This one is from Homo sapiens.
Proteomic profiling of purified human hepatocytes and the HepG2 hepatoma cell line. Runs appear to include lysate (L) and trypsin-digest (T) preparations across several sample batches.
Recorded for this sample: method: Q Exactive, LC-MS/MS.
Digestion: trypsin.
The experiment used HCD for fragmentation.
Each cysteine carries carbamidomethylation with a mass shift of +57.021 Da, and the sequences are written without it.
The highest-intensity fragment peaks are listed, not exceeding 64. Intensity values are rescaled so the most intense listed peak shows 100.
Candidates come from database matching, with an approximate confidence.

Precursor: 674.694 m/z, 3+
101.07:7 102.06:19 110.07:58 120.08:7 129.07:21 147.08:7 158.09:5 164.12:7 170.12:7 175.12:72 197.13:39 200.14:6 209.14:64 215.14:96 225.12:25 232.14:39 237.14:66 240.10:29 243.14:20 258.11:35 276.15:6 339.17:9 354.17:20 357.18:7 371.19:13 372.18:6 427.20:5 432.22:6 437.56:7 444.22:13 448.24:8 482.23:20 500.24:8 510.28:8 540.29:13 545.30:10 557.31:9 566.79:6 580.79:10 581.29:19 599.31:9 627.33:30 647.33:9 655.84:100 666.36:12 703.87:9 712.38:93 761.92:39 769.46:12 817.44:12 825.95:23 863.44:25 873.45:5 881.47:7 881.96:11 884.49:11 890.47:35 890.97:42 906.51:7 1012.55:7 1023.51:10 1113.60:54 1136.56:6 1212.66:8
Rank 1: EIEQVIGPHRPPELHDR 99%
PTMs: none
Elemental formula: C88H140N28O27
Backbone bonds with an ion: 10 of 16
Protein: Cytochrome P450 2B6 (CYP2B6, P20813)
Measured neutral mass: 2021.060 Da
Peak labels:
101.07  Q immonium
102.06  a1
110.07  H immonium
158.09  y1-NH3
175.12  y1
215.14  a2
225.12  b2-H2O
240.10  internal EQ-H2O
243.14  b2
258.11  internal EQ
339.17  internal EQV-H2O
354.17  b3-H2O
357.18  internal EQV
371.19  internal IEQ
372.18  b3
432.22  y7^2
448.24  internal GPHR
482.23  b4-H2O
500.24  b4
510.28  y8^2
540.29  y4
599.31  b5
627.33  y10^2
647.33  y11-NH3^2
655.84  y11^2
703.87  y12-NH3^2
712.38  b6
761.92  y13^2
817.44  y14-NH3^2
825.95  y14^2
863.44  y7
881.47  y15-H2O^2
881.96  y15-NH3^2
890.47  y15^2
890.97  y15^2 isotope
Probable co-eluting peptide: HVTQDIVLPDGR, 2+, precursor 675.37. Ions: y2 232.14, b2 237.14, y4 444.22, y5 557.31, y7 769.46, y8 884.49, b8 906.51, y9 1012.55, y10 1113.60, y11 1212.66